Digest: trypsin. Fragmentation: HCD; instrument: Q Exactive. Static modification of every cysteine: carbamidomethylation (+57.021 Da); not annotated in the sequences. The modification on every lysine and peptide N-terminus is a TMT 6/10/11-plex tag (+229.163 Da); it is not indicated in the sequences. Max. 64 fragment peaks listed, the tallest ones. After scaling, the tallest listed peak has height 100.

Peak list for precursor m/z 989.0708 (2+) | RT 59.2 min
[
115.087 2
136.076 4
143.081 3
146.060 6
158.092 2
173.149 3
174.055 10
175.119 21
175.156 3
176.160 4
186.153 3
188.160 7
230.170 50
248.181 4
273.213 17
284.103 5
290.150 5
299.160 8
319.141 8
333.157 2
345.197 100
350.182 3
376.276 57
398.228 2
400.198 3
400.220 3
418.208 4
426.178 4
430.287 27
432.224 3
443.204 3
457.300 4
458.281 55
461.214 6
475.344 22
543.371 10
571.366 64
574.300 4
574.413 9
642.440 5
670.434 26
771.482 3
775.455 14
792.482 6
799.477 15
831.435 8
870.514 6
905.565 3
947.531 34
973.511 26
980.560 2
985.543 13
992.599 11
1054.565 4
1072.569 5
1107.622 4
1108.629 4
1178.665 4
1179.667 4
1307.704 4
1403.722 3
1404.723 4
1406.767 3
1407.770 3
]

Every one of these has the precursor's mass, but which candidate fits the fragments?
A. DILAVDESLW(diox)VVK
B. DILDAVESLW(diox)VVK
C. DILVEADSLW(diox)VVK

DILVEADSLW(diox)VVK, listed as C. Matching b and y ions: 13 for A, 13 for B and 19 for C.

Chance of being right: 90%
Peak identities:
- cleaved tag, 230.170
- b(1), 345.197
- y(1), 376.276
- a(2), 430.287
- b(2), 458.281
- y(2), 475.344
- a(3), 543.371
- b(3), 571.366
- y(3), 574.413
- a(4), 642.440
- b(4), 670.434
- a(5), 771.482
- y(4)-17, 775.455
- y(4), 792.482
- b(5), 799.477
- b(6), 870.514
- y(5), 905.565
- parent-17^2, 980.560
- b(7), 985.543
- y(6), 992.599
- b(8)-18, 1054.565
- b(8), 1072.569
- y(7), 1107.622
- y(7) M+1, 1108.629
- y(8), 1178.665
- y(8) M+1, 1179.667
- y(9), 1307.704
- b(10), 1403.722
- b(10) M+1, 1404.723
- y(10), 1406.767
- y(10) M+1, 1407.770